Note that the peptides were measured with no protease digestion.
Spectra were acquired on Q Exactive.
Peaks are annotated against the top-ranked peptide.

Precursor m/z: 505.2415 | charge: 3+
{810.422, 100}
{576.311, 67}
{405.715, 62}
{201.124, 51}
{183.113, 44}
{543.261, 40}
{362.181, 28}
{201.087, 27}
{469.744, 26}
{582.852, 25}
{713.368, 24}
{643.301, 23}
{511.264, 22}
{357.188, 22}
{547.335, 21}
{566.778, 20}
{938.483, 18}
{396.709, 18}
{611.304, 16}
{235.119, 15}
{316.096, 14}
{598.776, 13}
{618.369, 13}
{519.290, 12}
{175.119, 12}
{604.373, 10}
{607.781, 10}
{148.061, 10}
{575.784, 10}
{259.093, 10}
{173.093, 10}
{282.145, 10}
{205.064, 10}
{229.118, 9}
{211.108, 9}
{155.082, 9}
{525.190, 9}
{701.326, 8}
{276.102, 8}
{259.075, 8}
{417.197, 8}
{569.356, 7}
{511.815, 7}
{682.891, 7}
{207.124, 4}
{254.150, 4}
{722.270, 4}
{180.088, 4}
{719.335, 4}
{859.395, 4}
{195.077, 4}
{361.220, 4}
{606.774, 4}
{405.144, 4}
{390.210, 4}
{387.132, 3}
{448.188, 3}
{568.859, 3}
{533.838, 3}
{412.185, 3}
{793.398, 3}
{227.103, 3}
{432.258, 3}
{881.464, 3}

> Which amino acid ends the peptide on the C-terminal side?
Arginine, written R.

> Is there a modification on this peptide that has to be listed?
Modified: yes (oxidation on M5).

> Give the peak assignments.
175.119: y1, 361.220: y3, 432.258: y4, 519.290: y5, 576.311: y6, 713.368: y7, 357.188: y7++, 810.422: y8, 405.715: y8++, 881.464: y9, 938.483: y10, 469.744: y10++, 543.261: y11++, 607.781: y12++, 643.301: y13++, 229.118: b2, 793.398: y8-NH3, 396.709: y8-H2O++, 511.264: y11-CH4SO++, 575.784: y12-CH4SO++, 598.776: y12-H2O++, 611.304: y13-CH4SO++, 211.108: b2-H2O, 282.145: b3-H2O, 201.124: a2, 173.093: internal AE-CO, 201.087: internal AE, 205.064: internal M[+15.9949]G, 207.124: internal PH-CO, 235.119: internal PH, 276.102: internal M[+15.9949]GA, 405.144: internal AEM[+15.9949]G

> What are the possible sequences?
EVAEM[+15.9949]GAPHGSASVR [0.99]

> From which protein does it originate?
Interferon-induced transmembrane protein 3 (Ifitm3, Q9CQW9, Mus musculus), residues 28 to 42.